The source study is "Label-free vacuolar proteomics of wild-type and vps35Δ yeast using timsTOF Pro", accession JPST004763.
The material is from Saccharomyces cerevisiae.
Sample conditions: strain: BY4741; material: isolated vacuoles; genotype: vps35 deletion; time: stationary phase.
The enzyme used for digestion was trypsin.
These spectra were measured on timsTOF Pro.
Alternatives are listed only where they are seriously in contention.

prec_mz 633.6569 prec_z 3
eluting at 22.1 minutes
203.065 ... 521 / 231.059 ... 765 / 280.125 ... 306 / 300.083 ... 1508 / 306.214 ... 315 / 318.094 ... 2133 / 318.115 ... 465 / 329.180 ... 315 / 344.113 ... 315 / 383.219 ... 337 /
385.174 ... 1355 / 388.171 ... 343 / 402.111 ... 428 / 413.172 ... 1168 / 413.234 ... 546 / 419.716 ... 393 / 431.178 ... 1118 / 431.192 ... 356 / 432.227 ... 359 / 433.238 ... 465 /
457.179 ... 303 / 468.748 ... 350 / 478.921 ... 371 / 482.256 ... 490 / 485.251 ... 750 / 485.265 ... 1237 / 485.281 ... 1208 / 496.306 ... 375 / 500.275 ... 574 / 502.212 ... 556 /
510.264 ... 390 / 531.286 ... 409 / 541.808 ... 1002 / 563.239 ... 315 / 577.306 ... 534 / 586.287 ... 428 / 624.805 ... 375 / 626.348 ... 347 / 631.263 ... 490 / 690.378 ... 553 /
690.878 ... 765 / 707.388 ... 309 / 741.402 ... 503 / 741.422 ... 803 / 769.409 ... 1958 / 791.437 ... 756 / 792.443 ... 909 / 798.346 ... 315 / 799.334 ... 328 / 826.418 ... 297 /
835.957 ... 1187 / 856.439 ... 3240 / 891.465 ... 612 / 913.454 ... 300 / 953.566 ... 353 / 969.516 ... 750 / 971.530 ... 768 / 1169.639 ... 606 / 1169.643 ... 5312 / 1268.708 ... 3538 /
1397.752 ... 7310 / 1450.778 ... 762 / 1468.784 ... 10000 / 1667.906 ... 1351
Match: DDSLAEVSLISHFNPVR
Est. probability: 99%
Modifications: none | Chemical formula: C83H131N23O28 | Calculated monoisotopic mass: 1897.9534 Da | Backbone bonds with an ion: 11 of 16 | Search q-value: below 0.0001 | Protein match: Calcium channel YVC1 (YVC1, Q12324) | Position in protein: 213-229 | Organism: Saccharomyces cerevisiae
Explained peaks: 485.281: y4, 769.409: y6, 856.439: y7, 969.516: y8, 485.265: y8^2+, 541.808: y9^2+, 1169.643: y10, 1268.708: y11, 1397.752: y12, 1468.784: y13, 791.437: y14^2+, 231.059: b2, 318.094: b3, 431.178: b4, 502.212: b5, 631.263: b6, 419.716: y7-H2O^2+, 626.348: y11-NH3^2+, 690.378: y12-H2O^2+, 1450.778: y13-H2O, 300.083: b3-H2O, 203.065: a2, 485.251: internal ISHF, 690.878: y12-H2O^2+ isotope